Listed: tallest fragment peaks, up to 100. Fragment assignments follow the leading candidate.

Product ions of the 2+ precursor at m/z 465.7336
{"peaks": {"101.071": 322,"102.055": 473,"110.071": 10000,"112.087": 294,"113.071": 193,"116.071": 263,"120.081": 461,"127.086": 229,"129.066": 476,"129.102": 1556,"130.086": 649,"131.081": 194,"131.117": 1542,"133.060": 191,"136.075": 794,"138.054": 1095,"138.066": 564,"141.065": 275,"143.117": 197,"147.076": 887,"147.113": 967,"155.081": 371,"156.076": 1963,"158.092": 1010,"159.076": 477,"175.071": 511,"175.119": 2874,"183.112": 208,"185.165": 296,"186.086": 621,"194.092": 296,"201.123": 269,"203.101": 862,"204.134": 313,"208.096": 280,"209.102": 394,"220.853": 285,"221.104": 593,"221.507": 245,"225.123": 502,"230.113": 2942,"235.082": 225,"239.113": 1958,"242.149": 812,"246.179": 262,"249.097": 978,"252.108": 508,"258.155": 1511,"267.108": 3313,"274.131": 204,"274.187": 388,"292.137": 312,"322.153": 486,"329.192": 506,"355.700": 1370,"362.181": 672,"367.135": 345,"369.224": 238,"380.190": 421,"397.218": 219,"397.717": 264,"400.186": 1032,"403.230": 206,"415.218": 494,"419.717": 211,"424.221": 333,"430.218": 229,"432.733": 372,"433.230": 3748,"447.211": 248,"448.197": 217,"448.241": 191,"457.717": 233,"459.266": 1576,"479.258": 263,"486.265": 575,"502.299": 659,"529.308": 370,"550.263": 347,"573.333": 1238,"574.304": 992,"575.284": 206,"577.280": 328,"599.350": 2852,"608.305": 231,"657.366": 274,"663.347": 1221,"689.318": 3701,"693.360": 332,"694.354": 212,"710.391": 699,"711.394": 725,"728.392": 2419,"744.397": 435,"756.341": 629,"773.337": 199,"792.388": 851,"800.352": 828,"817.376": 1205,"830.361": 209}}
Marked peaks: imm(Q) = 101.071, imm(R-NH3) = 112.087, y1-NH3 = 158.092, y1 = 175.119, b2-NH3 = 225.123, b2 = 242.149, y2 = 274.187, y7-H2O^2+ = 400.186, y4 = 459.266, y6 = 689.318, y7-NH3 = 800.352, y7 = 817.376
Candidate: IQDDGQVR [95%]
Mods: none
Elemental formula: C37H63N13O15
Monoisotopic mass: 929.4567 Da
Precursor mass error: -4.3 ppm
Intensity explained: 18%
Backbone bonds with an ion: 5 of 7
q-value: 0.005
Looks chimeric with: HELVEM[Oxidation]R/2 at m/z 465.23, with b2 = 267.108, y2 = 322.153, b3 = 380.190, b4 = 479.258, y4 = 550.263, b5 = 608.305, y5 = 663.347, y6 = 792.388

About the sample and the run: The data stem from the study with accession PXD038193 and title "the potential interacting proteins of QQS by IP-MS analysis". Sample source (organism): Arabidopsis thaliana. The sample: material: anthers; time: flower stage 12-15; genotype: QQS overexpression (35S:QQS-GFP); extract: anti-GFP immunoprecipitation. Protease for the digest: trypsin. Tandem mass spectra were obtained on LTQ by means of HCD fragmentation.